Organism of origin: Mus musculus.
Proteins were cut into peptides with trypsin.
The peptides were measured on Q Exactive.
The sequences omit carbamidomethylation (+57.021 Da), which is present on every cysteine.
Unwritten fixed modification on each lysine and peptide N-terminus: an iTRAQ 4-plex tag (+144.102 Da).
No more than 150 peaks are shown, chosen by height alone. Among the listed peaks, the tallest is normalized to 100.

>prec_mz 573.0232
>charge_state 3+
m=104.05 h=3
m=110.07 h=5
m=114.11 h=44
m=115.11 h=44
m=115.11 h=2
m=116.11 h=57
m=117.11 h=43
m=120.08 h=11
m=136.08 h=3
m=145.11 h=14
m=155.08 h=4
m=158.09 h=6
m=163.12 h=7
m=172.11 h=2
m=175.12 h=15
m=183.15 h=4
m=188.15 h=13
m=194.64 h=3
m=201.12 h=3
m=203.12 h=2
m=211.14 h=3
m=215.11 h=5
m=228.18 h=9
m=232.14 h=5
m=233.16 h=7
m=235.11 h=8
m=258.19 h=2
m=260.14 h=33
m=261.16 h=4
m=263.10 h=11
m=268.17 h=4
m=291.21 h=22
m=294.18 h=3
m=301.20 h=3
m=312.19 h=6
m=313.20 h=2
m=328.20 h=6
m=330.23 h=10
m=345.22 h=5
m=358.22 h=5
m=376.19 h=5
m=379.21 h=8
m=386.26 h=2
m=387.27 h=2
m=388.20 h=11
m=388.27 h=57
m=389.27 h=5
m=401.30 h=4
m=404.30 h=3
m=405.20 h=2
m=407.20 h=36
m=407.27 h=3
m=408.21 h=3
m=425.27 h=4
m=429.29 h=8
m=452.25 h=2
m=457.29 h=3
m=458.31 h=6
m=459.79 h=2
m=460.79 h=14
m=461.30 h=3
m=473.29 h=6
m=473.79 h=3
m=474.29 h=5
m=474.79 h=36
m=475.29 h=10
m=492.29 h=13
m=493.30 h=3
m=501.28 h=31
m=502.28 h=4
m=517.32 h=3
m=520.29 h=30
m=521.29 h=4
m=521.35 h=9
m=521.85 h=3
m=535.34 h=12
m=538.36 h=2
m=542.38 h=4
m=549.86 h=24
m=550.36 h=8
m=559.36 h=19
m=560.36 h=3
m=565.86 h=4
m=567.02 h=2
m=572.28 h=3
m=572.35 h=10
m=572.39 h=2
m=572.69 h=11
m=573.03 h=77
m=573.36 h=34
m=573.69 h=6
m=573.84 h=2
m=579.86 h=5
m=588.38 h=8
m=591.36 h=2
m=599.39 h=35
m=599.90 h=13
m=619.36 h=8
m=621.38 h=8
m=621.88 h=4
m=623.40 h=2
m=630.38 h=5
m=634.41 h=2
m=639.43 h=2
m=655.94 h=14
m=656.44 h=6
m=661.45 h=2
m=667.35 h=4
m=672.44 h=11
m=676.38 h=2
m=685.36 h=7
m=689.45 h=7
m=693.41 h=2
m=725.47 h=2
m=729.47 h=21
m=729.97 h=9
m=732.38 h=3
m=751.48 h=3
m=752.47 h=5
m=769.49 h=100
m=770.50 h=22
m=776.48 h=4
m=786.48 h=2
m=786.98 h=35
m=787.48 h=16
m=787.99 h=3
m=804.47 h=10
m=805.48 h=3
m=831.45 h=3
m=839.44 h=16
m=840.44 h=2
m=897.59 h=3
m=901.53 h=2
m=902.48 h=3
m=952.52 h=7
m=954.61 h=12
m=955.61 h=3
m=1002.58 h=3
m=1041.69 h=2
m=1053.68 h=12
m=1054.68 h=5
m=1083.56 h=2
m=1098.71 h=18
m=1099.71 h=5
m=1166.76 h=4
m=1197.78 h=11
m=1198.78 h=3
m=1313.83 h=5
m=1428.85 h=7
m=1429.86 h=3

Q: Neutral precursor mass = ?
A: First m/z − 1.00728, then × 3: 1716.048 Da.

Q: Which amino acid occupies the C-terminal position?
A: Arginine (R)

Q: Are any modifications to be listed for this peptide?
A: Modifications to report: none.

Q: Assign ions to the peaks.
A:
* 175.12 = y1 +R
* 232.14 = y2 +G
* 345.22 = y3 +L
* 458.31 = y4 +I
* 559.36 = y5 +T
* 672.44 = y6 +L
* 769.49 = y7 +P
* 1041.69 = y8 +K
* 521.35 = y8²⁺
* 1098.71 = y9 +G
* 549.86 = y9²⁺
* 1197.78 = y10 +V
* 599.39 = y10²⁺
* 655.94 = y11²⁺ +I
* 729.47 = y12²⁺ +F
* 260.14 = b1 +D
* 407.20 = b2 +F
* 520.29 = b3 +I
* 619.36 = b4 +V
* 676.38 = b5 +G
* 474.79 = b6²⁺ +K
* 579.86 = b8²⁺ +PL
* 630.38 = b9²⁺ +T
* 158.09 = y1-NH3
* 215.11 = y2-NH3
* 328.20 = y3-NH3
* 751.48 = y7-H2O
* 752.47 = y7-NH3
* 621.38 = b9-H2O²⁺
* 379.21 = a2
* 492.29 = a3
* 591.36 = a4
* 567.02 = precursor-H2O³⁺
* 573.03 = precursor³⁺
* 183.15 = int PL-CO
* 211.14 = int PL
* 233.16 = int FI-CO
* 261.16 = int FI
* 294.18 = int PLT-H2O
* 312.19 = int PLT
* 330.23 = int GK
* 425.27 = int PLTI
* 429.29 = int VGK
* 538.36 = int PLTIL
* 542.38 = int IVGK
* 120.08 = F immonium
* 145.11 = cleaved tag
* 114.11 = reporter ion
* 115.11 = reporter ion
* 115.11 = reporter ion
* 116.11 = reporter ion
* 117.11 = reporter ion
* 313.20 = int PLT 13C
* 408.21 = b2 13C
* 475.29 = b6²⁺ 13C
* 493.30 = a3 13C
* 521.29 = b3 13C
* 521.85 = y8²⁺ 13C
* 550.36 = y9²⁺ 13C
* 560.36 = y5 13C
* 573.36 = precursor³⁺ 13C
* 573.69 = precursor³⁺ 13C2
* 599.90 = y10²⁺ 13C
* 621.88 = b9-H2O²⁺ 13C
* 656.44 = y11²⁺ 13C
* 729.97 = y12²⁺ 13C
* 770.50 = y7 13C
* 1099.71 = y9 13C
* 1198.78 = y10 13C

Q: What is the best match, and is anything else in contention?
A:
1) DFIVGKPLTILGR - 0.99

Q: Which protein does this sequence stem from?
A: EF-hand domain-containing protein 1 (Efhc1, Q9D9T8), residues 328 to 340.